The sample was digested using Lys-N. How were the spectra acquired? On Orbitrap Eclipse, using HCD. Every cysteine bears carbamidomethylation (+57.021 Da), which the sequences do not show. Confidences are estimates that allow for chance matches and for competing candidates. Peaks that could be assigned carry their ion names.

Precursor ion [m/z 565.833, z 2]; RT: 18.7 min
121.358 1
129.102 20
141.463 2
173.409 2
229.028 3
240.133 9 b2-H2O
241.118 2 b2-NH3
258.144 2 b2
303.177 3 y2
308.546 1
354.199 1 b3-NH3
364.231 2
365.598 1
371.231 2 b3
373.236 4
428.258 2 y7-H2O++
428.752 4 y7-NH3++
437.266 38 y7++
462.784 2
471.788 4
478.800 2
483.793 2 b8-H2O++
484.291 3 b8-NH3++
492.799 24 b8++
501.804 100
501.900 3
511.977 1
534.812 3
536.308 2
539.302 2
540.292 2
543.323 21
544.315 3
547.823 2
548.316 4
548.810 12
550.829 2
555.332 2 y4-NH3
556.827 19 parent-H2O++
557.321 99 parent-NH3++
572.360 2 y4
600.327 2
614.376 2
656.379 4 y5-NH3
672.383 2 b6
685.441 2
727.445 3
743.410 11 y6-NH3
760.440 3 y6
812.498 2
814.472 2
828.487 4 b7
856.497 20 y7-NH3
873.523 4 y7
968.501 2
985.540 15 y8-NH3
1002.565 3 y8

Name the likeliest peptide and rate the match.
KELSTLRRQ
Certainty: 0.99

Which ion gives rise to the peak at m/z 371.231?
m/z 371.231 is identified as b3, representing the first 3 residues (KEL), charge 1+.

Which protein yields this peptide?
Spectrin alpha chain, non-erythrocytic 1 (SPTAN1, Q13813), residues 30 to 38.

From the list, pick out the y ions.
y2, y4, y6, y7 and y8.